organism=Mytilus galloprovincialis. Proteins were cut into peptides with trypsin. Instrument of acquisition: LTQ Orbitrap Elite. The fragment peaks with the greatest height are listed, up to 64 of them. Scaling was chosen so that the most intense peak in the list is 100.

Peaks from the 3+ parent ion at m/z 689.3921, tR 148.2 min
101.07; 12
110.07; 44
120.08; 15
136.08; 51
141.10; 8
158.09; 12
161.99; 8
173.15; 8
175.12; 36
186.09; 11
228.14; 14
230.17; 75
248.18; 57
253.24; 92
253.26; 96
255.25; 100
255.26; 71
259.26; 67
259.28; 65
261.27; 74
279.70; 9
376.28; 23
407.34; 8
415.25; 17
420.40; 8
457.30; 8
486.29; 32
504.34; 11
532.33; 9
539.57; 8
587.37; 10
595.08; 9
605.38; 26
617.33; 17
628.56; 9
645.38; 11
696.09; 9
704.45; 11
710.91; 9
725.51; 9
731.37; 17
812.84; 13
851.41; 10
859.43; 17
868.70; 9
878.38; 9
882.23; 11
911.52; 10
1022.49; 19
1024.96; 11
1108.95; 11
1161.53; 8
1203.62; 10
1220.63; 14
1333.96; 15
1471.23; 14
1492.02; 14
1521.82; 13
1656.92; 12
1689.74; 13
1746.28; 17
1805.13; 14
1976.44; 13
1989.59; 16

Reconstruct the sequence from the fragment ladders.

Neutral mass 2065.154 Da (precursor m/z 689.3921, 3+).

y fragments, read from the C-terminus, starting with one water and one proton (19.018):
y1 376.28: +357.26 = K(+229.16)
y2 504.34: +128.06 = Q
y3 605.38: +101.04 = T
y4 704.45: +99.07 = V
Interval from the last y ion to the full peptide (MH+): 1361.71 = a gap (residues unknown)

b-ion series, N-terminus onward, starting at 1.007 (a proton):
b2 415.25: +414.24 = a gap that could be A + N, or G + Q, after taking off the terminal +229.16
b3 486.29: +71.04 = A
b4 617.33: +131.04 = M
b5 731.37: +114.04 = N
b6 859.43: +128.06 = Q
b7 1022.49: +163.06 = Y

Joining the ladders at b 1022.49 and y 704.45: 340.23 = a gap (residues unknown)

Result: <414.24>AMNQY<340.23>VTQK(+229.16), incomplete where a mass is shown.

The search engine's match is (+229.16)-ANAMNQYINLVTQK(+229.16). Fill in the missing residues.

(+229.16)-AN accounts for the 414.24 gap (calc. 414.243).
INL accounts for the 340.23 gap (calc. 340.211).
Peptide mass: 2065.140 Da (calculated).

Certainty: almost certain, 99%
Fragment annotation: y1 376.28 | y2 504.34 | y3 605.38 | y4 704.45 | b2 415.25 | b3 486.29 | b4 617.33 | b5 731.37 | b6 859.43 | b7 1022.49 | y3-H2O 587.37 | imm Q 101.07 | imm Y 136.08 | whole tag 230.17